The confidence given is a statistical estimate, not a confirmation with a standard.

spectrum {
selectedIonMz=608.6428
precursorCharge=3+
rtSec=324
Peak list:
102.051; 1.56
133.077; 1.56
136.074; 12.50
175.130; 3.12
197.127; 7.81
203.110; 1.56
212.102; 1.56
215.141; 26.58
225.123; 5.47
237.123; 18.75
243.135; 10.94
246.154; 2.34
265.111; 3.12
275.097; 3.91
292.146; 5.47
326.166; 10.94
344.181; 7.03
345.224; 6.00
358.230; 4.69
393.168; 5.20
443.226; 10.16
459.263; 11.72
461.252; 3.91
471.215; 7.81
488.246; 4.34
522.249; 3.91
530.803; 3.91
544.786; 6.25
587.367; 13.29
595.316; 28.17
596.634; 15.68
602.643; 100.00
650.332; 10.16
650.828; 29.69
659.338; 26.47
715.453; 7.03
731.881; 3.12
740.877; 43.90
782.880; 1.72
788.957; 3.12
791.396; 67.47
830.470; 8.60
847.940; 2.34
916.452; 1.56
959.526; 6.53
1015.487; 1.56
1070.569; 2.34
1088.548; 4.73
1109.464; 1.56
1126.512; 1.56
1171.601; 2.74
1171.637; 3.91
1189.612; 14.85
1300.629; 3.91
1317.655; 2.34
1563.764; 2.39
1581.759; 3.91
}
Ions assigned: prec-H2O+++ (602.643); y13++ (791.396); y12++ (740.877); y11-NH3++ (650.828); y10++ (595.316); a2 (215.141); y11++ (659.338); y10 (1189.612); y5 (587.367); imm(Y) (136.074); y4 (459.263); b2 (243.135); b3-H2O (326.166); y11-H2O++ (650.332); y7 (830.470); b3 (344.181); y6 (715.453); y8 (959.526); y9++ (544.786); y3 (345.224); b2-H2O (225.123); y9 (1088.548); y6++ (358.230); y11-NH3 (1300.629); y13 (1581.759); y12-H2O++ (731.881); y10-H2O (1171.601); y13-H2O (1563.764); y2 (246.154); y14++ (847.940); y9-H2O (1070.569); y11 (1317.655); y13-NH3++ (782.880); b9 (1109.464)
Suggested sequence: ELTYQTEEDKKNVAR, high
PTMs: none
Theoretical neutral mass: 1822.9061 Da
Precursor error: +0.3 ppm
Share of listed intensity explained: 81%
Bonds covered: 13 of 14
Order not shown by the fragments: A14-R15

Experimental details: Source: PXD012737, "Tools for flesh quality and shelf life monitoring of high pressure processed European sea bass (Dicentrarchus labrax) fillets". Organism: Dicentrarchus labrax. Myofibrillar (Tris/DTT/SDS) or sarcoplasmic (Tris) muscle extracts, acrylamide alkylation, short-GeLC in-gel trypsin digestion, C18 cleanup; nanoLC ChromXP C18 45 min gradient, TripleTOF 5600, IDA library of pooled mixture then SWATH per pool. Recorded for this sample: run type: pooled QC. The enzyme used for digestion was trypsin. Instrument: TripleTOF 5600.